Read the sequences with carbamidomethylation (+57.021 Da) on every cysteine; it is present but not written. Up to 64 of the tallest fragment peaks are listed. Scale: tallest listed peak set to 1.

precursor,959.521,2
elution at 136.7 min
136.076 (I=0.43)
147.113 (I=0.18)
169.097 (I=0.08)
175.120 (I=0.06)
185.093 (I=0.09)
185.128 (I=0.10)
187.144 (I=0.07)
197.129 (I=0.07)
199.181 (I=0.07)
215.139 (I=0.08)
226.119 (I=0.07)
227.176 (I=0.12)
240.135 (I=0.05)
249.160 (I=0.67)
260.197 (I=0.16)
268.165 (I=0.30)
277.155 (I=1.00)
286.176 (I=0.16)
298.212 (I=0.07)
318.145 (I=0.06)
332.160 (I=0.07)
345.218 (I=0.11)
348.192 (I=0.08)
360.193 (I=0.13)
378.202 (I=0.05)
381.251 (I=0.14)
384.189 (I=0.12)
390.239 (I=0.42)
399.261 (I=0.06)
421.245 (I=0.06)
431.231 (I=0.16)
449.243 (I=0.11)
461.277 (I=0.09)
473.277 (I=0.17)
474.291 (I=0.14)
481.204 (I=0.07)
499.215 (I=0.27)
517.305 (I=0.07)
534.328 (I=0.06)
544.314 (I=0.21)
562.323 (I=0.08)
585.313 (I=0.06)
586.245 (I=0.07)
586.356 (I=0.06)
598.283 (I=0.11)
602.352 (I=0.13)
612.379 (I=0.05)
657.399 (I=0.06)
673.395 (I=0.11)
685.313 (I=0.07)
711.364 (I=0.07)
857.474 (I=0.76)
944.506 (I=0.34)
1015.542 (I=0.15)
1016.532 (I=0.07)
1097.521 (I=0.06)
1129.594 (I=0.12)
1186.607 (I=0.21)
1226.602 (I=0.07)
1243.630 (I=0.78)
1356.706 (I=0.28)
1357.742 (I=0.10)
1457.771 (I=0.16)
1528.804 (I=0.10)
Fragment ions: 147.113 [y1 +K], 260.197 [y2 +L], 474.291 [y4 +DV], 602.352 [y5 +Q], 673.395 [y6 +A], 857.474 [y8 +PS], 944.506 [y9 +S], 1015.542 [y10 +A], 1129.594 [y11 +N], 1186.607 [y12 +G], 1243.630 [y13 +G], 1356.706 [y14 +L], 1457.771 [y15 +T], 1528.804 [y16 +A], 277.155 [b2 +YL], 390.239 [b3 +L], 461.277 [b4 +A], 562.323 [b5 +T], 1226.602 [y13-NH3], 544.314 [b5-H2O], 657.399 [b6-H2O], 249.160 [a2], 534.328 [a5], 185.093 [int. SP], 185.128 [int. LA], 187.144 [int. TL-CO], 197.129 [int. TL-H2O], 199.181 [int. LL-CO], 215.139 [int. TL], 227.176 [int. LL], 268.165 [int. LAT-H2O], 286.176 [int. LAT], 298.212 [int. LLA], 384.189 [int. PSAQ], 399.261 [int. LLAT], 499.215 [int. PSAQD], 598.283 [int. PSAQDV], 136.076 [imm Y]
Best match: YLLATLGGNASPSAQDVLK (confidence 0.99)
Formula: C85H140N22O28
Theoretical neutral mass: 1917.0207 Da
Explained intensity: 80%
Bonds covered: 15 of 18
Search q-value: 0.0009
Protein match: Large ribosomal subunit protein P2 (rplp-2.1, O01504)
Location: 7-25
Taxon: Caenorhabditis elegans
Neutral mass: 1917.027 Da
Stretches of unproven order: Y1-L2, P12-S13, D16-V17

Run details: Species listed for the study: Caenorhabditis elegans and Homo sapiens. Cleavage enzyme: trypsin. The mass spectrometer used was Q Exactive HF, with HCD as the fragmentation method.